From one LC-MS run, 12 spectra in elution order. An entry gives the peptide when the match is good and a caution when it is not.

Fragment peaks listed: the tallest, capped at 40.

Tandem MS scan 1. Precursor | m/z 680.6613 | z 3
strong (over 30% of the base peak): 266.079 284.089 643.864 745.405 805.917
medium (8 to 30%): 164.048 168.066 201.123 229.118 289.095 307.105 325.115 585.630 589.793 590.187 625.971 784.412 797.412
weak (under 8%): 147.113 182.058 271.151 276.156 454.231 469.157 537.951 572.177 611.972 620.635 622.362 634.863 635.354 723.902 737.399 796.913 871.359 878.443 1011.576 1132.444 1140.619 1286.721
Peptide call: unassigned

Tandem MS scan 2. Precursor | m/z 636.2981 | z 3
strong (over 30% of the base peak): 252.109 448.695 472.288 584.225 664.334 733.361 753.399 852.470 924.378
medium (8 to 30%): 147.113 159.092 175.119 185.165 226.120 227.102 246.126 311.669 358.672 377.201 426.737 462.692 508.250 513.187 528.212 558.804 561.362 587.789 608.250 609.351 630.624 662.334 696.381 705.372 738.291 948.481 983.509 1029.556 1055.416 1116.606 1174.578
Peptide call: C(cam)GTH(cam)APGWMVGSHPSLR
How sure: tentative, 60%
Also possible: (cam)-C(cam)GTHAPGWMVGSHPSLR - doubtful, 10%
The peaks do not settle the modification site.
Fragment matches (top candidate):
159.092  Imm-W
175.119  y1
226.120  int APG
377.201  y7(2+)
426.737  y8(2+)
462.692  b8(2+)
472.288  y4
513.187  b4
528.212  b9(2+)
584.225  b5
609.351  y5
630.624  p-NH3(3+)
662.334  y12(2+)
696.381  y6
753.399  y7
852.470  y8
924.378  b8
983.509  y9
1055.416  b9

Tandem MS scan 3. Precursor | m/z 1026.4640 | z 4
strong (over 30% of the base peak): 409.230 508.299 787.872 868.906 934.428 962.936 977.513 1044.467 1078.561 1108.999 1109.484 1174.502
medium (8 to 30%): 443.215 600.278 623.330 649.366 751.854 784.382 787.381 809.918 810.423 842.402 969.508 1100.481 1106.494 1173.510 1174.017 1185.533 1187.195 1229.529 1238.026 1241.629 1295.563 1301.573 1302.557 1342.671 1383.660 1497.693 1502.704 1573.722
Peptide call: VVDDLNQPVKC(cam)DIEEEEYGMYAC(cam)TYTPEKDVPHR isolated at M+3
How sure: confident, 98%
Formula: C176H267N45O62S3
Fragment matches:
409.230  y3
443.215  int VDDL
508.299  y4
600.278  int PVKC(cam)D
623.330  y5
751.854  y12(2+)
784.382  b7
787.381  y13(2+)
868.906  y14(2+)
934.428  y15(2+)
962.936  y16(2+)
977.513  y8
1044.467  y17(2+)
1078.561  y9
1100.481  y18-NH3(2+)
1108.999  y18(2+)
1173.510  y19(2+)
1174.017  b20-NH3(2+)
1229.529  y20-NH3(2+)
1238.026  y20(2+)
1241.629  y10
1302.557  y21(2+)
1342.671  y11
1383.660  b12
1502.704  y12

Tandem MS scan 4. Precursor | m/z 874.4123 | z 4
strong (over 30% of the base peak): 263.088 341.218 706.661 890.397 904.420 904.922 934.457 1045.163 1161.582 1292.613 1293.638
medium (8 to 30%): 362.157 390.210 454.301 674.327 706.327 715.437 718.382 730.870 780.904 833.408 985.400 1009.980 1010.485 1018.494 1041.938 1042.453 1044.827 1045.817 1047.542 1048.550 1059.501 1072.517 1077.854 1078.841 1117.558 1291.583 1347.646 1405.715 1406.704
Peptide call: MMVALDDHYNTLADSQEVLTEVKPGVC(cam)C(cam)AAR isolated at M+1
How sure: fairly confident, 85%
Formula: C146H237N41O50S4
Fragment matches:
263.088  b2
362.157  b3
674.327  y12(2+)
730.870  y13(2+)
890.397  y8
1009.980  y18(2+)
1010.485  y18(2+) 13C
1018.494  y9
1044.827  y28(3+)
1045.163  y28(3+) 13C
1077.854  y29(3+)
1117.558  y10
1347.646  y12

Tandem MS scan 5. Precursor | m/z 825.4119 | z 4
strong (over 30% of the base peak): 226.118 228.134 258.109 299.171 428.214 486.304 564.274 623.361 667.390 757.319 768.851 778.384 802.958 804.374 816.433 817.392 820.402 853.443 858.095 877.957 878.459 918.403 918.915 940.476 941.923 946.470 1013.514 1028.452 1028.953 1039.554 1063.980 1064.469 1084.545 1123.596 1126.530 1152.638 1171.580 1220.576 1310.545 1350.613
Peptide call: AVQEAEVINSMSFHPSGDFVLVSTEHPTIR isolated at M+1
How sure: fairly confident, 85%
Formula: C145H225N39O47S
Fragment matches:
299.171  b3
428.214  b4
486.304  y4
623.361  y5
853.443  y7
877.957  y16(2+)
878.459  y16(2+) 13C
940.476  y8
941.923  b18-NH3(2+)
1039.554  y9
1152.638  y10
1220.576  y22-H2O(2+)

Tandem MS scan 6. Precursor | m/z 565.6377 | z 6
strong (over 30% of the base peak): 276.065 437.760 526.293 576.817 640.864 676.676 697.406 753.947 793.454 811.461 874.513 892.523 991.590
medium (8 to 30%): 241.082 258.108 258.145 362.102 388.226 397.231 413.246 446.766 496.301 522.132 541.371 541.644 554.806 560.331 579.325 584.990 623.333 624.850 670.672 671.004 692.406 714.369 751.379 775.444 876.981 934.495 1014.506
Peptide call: (cam)-VTLAHLTVVQELC(cam)DMDLLKTPEHFPIRR
How sure: leaning, 70%
Fragment matches:
258.108  int QE
258.145  b2
276.065  int C(cam)D
362.102  int DMD
388.226  b7-H2O(2+)
397.231  b7(2+)
413.246  y6(2+)
437.760  b8-H2O(2+)
446.766  b8(2+)
496.301  b9(2+)
522.132  int C(cam)DMD
526.293  y8(2+)
560.331  b10(2+)
576.817  y9(2+)
579.325  b5
584.990  y14(3+)
623.333  y15(3+)
624.850  b11(2+)
640.864  y10(2+)
676.676  y16(3+)
692.406  b6
697.406  y11(2+)
714.369  y17(3+)
753.947  y12(2+)
775.444  b7-H2O
793.454  b7
811.461  y13(2+)
874.513  b8-H2O
876.981  y14(2+)
892.523  b8
934.495  y15(2+)
991.590  b9
1014.506  y16(2+)

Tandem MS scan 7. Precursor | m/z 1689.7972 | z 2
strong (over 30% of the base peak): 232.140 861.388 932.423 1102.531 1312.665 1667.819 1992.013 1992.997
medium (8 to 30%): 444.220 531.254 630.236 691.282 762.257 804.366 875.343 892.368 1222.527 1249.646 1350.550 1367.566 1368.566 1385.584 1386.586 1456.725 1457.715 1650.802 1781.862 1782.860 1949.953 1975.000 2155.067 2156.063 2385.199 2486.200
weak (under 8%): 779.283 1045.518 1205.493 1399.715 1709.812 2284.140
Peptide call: YVDDDGNITTQYPLNPNGSPLGIAGLC(cam)SPDGR isolated at M+2
How sure: fairly confident, 90%
Also possible: YVDDDGNITTQYPLN(deam)PNGSPLGIAGLC(cam)SPDGR isolated at M+1 - doubtful, 5%
The extra dalton could be deamidation or an isotope peak.
Formula: C144H222N40O52S
Fragment matches (top candidate):
232.140  y2
444.220  y4
531.254  y5
691.282  y6
762.257  b7-NH3
779.283  b7
804.366  y7
861.388  y8
875.343  b8-NH3
892.368  b8
932.423  y9
1045.518  y10
1102.531  y11
1205.493  b11-NH3
1222.527  b11
1312.665  y13
1367.566  b12-H2O
1368.566  b12-NH3
1385.584  b12
1386.586  b12 13C
1399.715  y14
1456.725  y15
1650.802  y17-NH3
1667.819  y17
1781.862  y18
1782.860  y18 13C
1992.013  y20
2155.067  y21
2156.063  y21 13C

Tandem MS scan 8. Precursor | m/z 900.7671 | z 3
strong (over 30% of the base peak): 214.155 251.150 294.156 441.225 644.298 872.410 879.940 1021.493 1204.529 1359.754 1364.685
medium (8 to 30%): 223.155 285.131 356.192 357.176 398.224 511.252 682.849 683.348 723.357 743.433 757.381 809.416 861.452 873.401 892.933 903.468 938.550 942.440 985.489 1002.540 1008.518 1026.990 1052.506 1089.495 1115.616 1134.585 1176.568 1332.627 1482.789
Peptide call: (cam)-AINPESGFFGVC(cam)PGTTFTSNPIAMK
How sure: doubtful, 35%
Fragment matches:
214.155  a2
356.192  b3
682.849  y13(2+)
683.348  y13(2+) 13C
861.452  y8
873.401  b8
1008.518  y9
1176.568  b11
1364.685  y13

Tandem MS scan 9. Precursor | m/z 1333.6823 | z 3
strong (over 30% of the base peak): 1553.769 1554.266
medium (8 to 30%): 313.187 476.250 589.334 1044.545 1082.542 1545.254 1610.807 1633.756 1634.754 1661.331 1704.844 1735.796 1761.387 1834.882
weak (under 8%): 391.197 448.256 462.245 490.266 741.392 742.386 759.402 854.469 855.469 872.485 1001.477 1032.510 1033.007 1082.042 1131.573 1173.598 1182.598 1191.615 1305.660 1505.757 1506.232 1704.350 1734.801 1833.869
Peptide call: VVNYLSTLPPEDRPFGIVYEESGKN(deam)FPETVGVWTR isolated at M+2
How sure: leaning, 65%
Also possible: VVNYLSTLPPEDRPFGIVYEESGKNFPETVGVWTR isolated at M+3 - doubtful, 25%
The extra dalton could be deamidation or an isotope peak.
Fragment matches (top candidate):
313.187  b3
391.197  int NYL
448.256  a4
462.245  y3
476.250  b4
490.266  int VNYL
589.334  b5
759.402  b7-H2O
872.485  b8-H2O
1044.545  y9
1173.598  y10-H2O
1191.615  y10
1505.757  y26(2+)
1545.254  y27-H2O(2+)
1554.266  y27(2+)
1610.807  y28(2+)
1661.331  y29(2+)
1704.844  y30(2+)
1761.387  y31(2+)

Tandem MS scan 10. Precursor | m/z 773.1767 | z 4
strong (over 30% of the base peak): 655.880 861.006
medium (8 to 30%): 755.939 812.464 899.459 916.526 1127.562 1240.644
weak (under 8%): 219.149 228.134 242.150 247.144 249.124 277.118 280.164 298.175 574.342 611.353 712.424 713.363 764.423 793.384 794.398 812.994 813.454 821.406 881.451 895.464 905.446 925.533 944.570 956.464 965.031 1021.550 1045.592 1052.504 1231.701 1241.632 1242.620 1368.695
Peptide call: VFTLDHVSPMLQPLSLPQGLTVAEALRR isolated at M+1
How sure: tentative, 50%
Also possible: VFTLDHVSPMLQ(deam)PLSLPQGLTVAEALRR - doubtful, 35%
The extra dalton could be deamidation or an isotope peak.
Fragment matches (top candidate):
219.149  a2
242.150  int LQ
247.144  b2
249.124  int FT
280.164  int PLS-H2O
298.175  int PLS
574.342  y16(3+)
655.880  y12(2+)
712.424  y13(2+)
713.363  b6
755.939  y14(2+)
861.006  y16(2+)
881.451  b8-H2O
899.459  b8
916.526  y17-NH3(2+)
1127.562  b10
1240.644  b11
1368.695  b12

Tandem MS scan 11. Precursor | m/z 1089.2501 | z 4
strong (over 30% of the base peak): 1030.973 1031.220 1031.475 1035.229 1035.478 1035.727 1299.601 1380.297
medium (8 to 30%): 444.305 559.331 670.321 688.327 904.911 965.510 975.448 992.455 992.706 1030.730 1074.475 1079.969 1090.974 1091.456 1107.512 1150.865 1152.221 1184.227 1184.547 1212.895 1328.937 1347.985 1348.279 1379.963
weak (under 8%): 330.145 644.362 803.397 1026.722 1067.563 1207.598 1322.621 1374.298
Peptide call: DVPGSPYSVMVEAAEAVNAVGKPC(cam)DC(cam)C(cam)LPGRFDEDDLRR isolated at M+2
How sure: leaning, 65%
Also possible: DVPGSPYSVMVEAAEAVN(deam)AVGKPC(cam)DC(cam)C(cam)LPGRFDEDDLRR isolated at M+1 - doubtful, 25%
The extra dalton could be deamidation or an isotope peak.
Fragment matches (top candidate):
444.305  y3
559.331  y4
803.397  y6
904.911  y14(2+)
1035.229  y37(4+)
1035.478  y37(4+) 13C
1035.727  y37(4+) 13C2
1090.974  y17(2+)
1150.865  y30(3+)
1212.895  y32(3+)
1299.601  y34(3+)
1379.963  y37(3+)
1380.297  y37(3+) 13C

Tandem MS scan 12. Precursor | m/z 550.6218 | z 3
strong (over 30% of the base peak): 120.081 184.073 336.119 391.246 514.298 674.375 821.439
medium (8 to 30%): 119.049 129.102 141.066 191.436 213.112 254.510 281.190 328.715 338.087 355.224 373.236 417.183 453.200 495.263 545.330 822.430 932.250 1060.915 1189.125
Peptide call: ADMVIEAVFEDLGIK
How sure: fairly confident, 90%
Formula: C74H120N16O24S
Fragment matches:
120.081  Imm-F
129.102  y1-H2O
417.183  b4
545.330  y5
674.375  y6
821.439  y7

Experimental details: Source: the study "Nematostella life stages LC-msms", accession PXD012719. Derived from Nematostella vectensis. enzyme=trypsin. Mass spectrometer: Q Exactive. Fragmentation method: HCD.